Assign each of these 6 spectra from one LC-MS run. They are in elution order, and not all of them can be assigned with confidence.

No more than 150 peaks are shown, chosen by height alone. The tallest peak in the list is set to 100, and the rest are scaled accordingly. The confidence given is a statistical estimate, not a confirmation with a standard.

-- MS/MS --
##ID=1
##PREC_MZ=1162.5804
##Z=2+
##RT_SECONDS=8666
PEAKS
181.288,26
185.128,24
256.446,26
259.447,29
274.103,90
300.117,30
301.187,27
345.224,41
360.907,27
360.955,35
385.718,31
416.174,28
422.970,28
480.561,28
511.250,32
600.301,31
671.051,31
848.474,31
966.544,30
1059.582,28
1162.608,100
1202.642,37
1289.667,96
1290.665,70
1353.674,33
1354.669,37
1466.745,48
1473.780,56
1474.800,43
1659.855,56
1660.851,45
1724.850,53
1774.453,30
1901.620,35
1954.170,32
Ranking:
* TGDIAAAGEAISSTTEM(ox)TAAIVAR via the M+1 peak - very likely
Ion assignments: 345.224 -> y3 | 848.474 -> y8 | 1353.674 -> y13 | 1466.745 -> y14 | 274.103 -> b3 | 600.301 -> b7 | 1202.642 -> y12-CH4SO | 1289.667 -> y13-CH4SO | 1659.855 -> y17-CH4SO | 511.250 -> b6-H2O | 1290.665 -> y13-CH4SO 13C | 1354.669 -> y13 13C | 1660.851 -> y17-CH4SO 13C

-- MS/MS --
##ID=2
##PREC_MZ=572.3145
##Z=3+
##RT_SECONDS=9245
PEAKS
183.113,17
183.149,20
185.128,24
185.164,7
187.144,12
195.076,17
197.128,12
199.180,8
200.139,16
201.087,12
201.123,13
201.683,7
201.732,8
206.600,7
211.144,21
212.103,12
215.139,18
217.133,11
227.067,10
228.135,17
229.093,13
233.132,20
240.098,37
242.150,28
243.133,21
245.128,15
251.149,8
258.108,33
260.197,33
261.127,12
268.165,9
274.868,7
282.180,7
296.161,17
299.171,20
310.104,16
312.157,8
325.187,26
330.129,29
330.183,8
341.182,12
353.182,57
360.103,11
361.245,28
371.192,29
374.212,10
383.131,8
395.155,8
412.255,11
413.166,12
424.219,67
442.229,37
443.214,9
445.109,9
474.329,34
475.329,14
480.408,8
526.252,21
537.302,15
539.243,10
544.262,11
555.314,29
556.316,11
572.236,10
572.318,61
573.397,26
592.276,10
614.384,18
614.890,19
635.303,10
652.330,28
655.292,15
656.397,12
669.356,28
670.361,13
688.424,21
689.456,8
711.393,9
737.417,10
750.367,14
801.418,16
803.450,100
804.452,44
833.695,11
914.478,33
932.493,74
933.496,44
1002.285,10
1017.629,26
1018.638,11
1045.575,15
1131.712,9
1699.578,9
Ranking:
* EQIALNIEDDVLTIK via the M+1 peak - near certain
Ion assignments: 260.197 -> y2 | 361.245 -> y3 | 474.329 -> y4 | 688.424 -> y6 | 803.450 -> y7 | 932.493 -> y8 | 1045.575 -> y9 | 258.108 -> b2 | 371.192 -> b3 | 442.229 -> b4 | 555.314 -> b5 | 669.356 -> b6 | 914.478 -> y8-H2O | 240.098 -> b2-H2O | 353.182 -> b3-H2O | 424.219 -> b4-H2O | 537.302 -> b5-H2O | 652.330 -> b6-NH3 | 185.128 -> internal IA | 187.144 -> internal LT-CO | 197.128 -> internal LT-H2O | 200.139 -> internal LN-CO | 215.139 -> internal LT | 228.135 -> internal LN | 242.150 -> internal QI | 243.133 -> internal IE | 299.171 -> internal ALN | 330.129 -> internal DDV | 360.103 -> internal EDD | 412.255 -> internal IALN | 443.214 -> internal DDVL | 475.329 -> y4 13C | 556.316 -> b5 13C | 670.361 -> b6 13C | 804.452 -> y7 13C | 933.496 -> y8 13C

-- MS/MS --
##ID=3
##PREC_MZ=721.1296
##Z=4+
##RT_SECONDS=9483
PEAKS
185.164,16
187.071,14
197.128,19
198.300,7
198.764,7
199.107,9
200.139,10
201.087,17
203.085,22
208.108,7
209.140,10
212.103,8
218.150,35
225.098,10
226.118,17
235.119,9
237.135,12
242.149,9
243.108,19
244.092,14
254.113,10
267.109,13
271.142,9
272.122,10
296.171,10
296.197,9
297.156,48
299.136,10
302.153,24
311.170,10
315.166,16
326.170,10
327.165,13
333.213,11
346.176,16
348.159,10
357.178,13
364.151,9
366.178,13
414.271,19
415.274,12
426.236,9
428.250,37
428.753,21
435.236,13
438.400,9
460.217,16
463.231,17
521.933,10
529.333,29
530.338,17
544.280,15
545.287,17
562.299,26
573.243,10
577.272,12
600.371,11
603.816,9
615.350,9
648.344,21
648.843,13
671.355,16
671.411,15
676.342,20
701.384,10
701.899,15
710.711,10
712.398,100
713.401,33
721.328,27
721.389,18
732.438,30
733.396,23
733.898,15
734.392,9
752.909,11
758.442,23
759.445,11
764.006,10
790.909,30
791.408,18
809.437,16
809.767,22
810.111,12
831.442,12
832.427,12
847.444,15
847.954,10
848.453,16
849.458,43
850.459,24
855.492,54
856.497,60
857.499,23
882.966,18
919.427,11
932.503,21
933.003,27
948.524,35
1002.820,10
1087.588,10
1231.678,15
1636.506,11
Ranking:
* AN(deam)GVNPVEHVVALDGLSM(ox)IVHPSNPVAK - very likely
Ion assignments: 218.150 -> y2 | 414.271 -> y4 | 615.350 -> y6 | 712.398 -> y7 | 849.458 -> y8 | 948.524 -> y9 | 648.344 -> y12 2+ | 733.396 -> y14 2+ | 790.909 -> y15 2+ | 847.444 -> y16 2+ | 882.966 -> y17 2+ | 932.503 -> y18 2+ | 187.071 -> b2 | 244.092 -> b3 | 919.427 -> b9 | 460.217 -> b9 2+ | 200.139 -> y2-H2O | 831.442 -> y8-H2O | 832.427 -> y8-NH3 | 1231.678 -> y12-CH4SO | 271.142 -> internal GVN | 272.122 -> internal N(deam)GV | 299.136 -> internal PSN | 311.170 -> internal VNP | 326.170 -> internal PVE | 348.159 -> internal LSM(ox) | 357.178 -> internal ALDG | 366.178 -> internal VEH | 463.231 -> internal PVEH | 562.299 -> internal PVEHV | 648.843 -> y12 2+ 13C | 713.401 -> y7 13C | 733.898 -> y14 2+ 13C | 791.408 -> y15 2+ 13C | 850.459 -> y8 13C | 933.003 -> y18 2+ 13C

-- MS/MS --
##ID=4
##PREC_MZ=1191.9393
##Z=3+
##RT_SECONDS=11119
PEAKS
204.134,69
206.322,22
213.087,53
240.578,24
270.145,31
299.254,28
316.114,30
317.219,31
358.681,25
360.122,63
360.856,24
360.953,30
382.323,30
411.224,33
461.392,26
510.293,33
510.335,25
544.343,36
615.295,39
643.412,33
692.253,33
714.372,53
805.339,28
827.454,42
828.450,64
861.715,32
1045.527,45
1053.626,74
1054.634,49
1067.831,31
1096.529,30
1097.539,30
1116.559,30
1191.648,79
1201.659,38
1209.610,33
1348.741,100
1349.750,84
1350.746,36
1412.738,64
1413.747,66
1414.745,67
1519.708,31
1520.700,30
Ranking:
* KEIEDVIMSSGEEAISSLQIPDM(ox)PAEIVNLIGK via the M+2 peak - toss-up
* KEIEDVIMSSGEEAISSLQ(deam)IPDM(ox)PAEIVNLIGK via the M+1 peak - long shot
The 1 Da shift has two readings: isotope or deamidation.
Ion assignments for the leading candidate: 204.134 -> y2 | 317.219 -> y3 | 544.343 -> y5 | 643.412 -> y6 | 1053.626 -> y10 | 1412.738 -> y13 | 615.295 -> b5 | 714.372 -> b6 | 827.454 -> b7 | 1045.527 -> b9 | 1348.741 -> y13-CH4SO | 316.114 -> internal GEE | 360.122 -> internal PDM(ox) | 411.224 -> internal PAEI | 510.293 -> internal PAEIV | 828.450 -> b7 13C | 1054.634 -> y10 13C | 1349.750 -> y13-CH4SO 13C | 1350.746 -> y13-CH4SO 13C2 | 1413.747 -> y13 13C | 1414.745 -> y13 13C2

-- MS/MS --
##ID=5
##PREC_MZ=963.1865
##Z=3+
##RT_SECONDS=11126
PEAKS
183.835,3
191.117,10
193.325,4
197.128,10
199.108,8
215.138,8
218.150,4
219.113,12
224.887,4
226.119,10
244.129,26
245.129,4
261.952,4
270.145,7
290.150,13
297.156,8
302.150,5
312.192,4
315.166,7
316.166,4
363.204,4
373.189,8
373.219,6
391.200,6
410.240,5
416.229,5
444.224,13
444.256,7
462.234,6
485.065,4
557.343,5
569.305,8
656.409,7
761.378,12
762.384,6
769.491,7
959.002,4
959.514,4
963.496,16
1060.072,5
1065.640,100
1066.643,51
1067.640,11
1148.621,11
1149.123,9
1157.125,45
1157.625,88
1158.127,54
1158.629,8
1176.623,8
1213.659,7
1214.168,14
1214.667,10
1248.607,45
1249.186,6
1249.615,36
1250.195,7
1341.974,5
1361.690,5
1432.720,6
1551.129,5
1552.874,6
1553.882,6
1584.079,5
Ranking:
* TAAFALPVLSNIDLSATDPQALVLAPTR + a sodium ion in place of a proton (+21.982 Da) (site open) - toss-up
Ion assignments: 373.219 -> y3 | 444.256 -> y4 | 557.343 -> y5 | 656.409 -> y6 | 769.491 -> y7 | 1065.640 -> y10 | 1552.874 -> y15 | 959.002 -> y18 2+ | 1157.125 -> y22 2+ | 1213.659 -> y23 2+ | 1249.186 -> y24 2+ | 244.129 -> b3 | 391.200 -> b4 | 462.234 -> b5 | 1148.621 -> y22-NH3 2+ | 226.119 -> b3-H2O | 373.189 -> b4-H2O | 444.224 -> b5-H2O | 363.204 -> a4 | 191.117 -> internal AF-CO | 197.128 -> internal PV | 199.108 -> internal PT | 219.113 -> internal AF | 270.145 -> internal APT | 290.150 -> internal AAF | 297.156 -> internal PQA | 315.166 -> internal LSN | 410.240 -> internal PQAL | 1066.643 -> y10 13C | 1067.640 -> y10 13C2 | 1149.123 -> y22-NH3 2+ 13C | 1157.625 -> y22 2+ 13C | 1158.127 -> y22 2+ 13C2 | 1158.629 -> y22 2+ 13C3 | 1214.168 -> y23 2+ 13C | 1214.667 -> y23 2+ 13C2 | 1553.882 -> y15 13C

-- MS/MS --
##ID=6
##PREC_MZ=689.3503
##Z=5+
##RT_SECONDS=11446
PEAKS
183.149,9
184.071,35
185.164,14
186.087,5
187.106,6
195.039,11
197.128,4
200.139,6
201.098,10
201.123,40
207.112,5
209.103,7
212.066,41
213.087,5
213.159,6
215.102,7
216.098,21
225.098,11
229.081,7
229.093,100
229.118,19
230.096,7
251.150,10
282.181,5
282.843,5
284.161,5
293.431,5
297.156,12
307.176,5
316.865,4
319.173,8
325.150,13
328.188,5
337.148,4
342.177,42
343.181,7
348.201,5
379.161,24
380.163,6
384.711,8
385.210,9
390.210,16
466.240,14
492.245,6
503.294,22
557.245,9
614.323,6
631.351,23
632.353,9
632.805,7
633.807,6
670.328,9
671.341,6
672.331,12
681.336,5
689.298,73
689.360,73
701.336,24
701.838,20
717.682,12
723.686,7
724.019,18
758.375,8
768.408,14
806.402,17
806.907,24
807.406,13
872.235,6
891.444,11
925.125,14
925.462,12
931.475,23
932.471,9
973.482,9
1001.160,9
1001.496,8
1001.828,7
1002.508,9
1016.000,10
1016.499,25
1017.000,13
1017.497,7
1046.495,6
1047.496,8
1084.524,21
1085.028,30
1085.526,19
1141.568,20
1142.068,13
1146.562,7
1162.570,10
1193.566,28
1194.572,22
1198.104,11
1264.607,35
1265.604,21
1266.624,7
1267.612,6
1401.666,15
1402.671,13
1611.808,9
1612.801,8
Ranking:
* NNIVDITNYILHSFGQPLHAFDYHQLAGSR via the M+2 peak - near certain
Ion assignments: 319.173 -> y3 | 390.210 -> y4 | 503.294 -> y5 | 631.351 -> y6 | 768.408 -> y7 | 384.711 -> y7 2+ | 931.475 -> y8 | 466.240 -> y8 2+ | 1046.495 -> y9 | 1193.566 -> y10 | 1264.607 -> y11 | 632.805 -> y11 2+ | 1401.666 -> y12 | 701.336 -> y12 2+ | 1611.808 -> y14 | 806.402 -> y14 2+ | 1016.000 -> y18 2+ | 1084.524 -> y19 2+ | 229.093 -> b2 | 342.177 -> b3 | 1198.104 -> b21 2+ | 614.323 -> y6-NH3 | 307.176 -> y6-H2O 2+ | 212.066 -> b2-NH3 | 325.150 -> b3-NH3 | 201.098 -> a2 | 185.164 -> internal IV-CO | 186.087 -> internal GQ | 187.106 -> internal VD-CO | 201.123 -> internal DI-CO | 209.103 -> internal HA | 213.159 -> internal IV | 215.102 -> internal VD | 216.098 -> internal TN | 225.098 -> internal HS | 229.118 -> internal DI | 251.150 -> internal LH | 328.188 -> internal IVD | 348.201 -> internal PLH | 379.161 -> internal TNY | 492.245 -> internal ITNY | 681.336 -> internal PLHAFD | 230.096 -> b2 13C | 343.181 -> b3 13C | 380.163 -> internal TNY 13C | 385.210 -> y7 2+ 13C | 632.353 -> y6 13C | 701.838 -> y12 2+ 13C | 806.907 -> y14 2+ 13C | 807.406 -> y14 2+ 13C2 | 932.471 -> y8 13C | 1016.499 -> y18 2+ 13C | 1017.000 -> y18 2+ 13C2 | 1017.497 -> y18 2+ 13C3 | 1047.496 -> y9 13C | 1085.028 -> y19 2+ 13C | 1085.526 -> y19 2+ 13C2 | 1194.572 -> y10 13C | 1265.604 -> y11 13C | 1402.671 -> y12 13C | 1612.801 -> y14 13C

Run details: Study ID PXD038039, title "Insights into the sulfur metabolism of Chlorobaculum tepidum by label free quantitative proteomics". The biological material was derived from Chlorobaculum tepidum TLS. Experimental condition: material: whole cell lysate; time: 20 hours post incubation. Cleaved with trypsin. MS2 fragmentation method: HCD.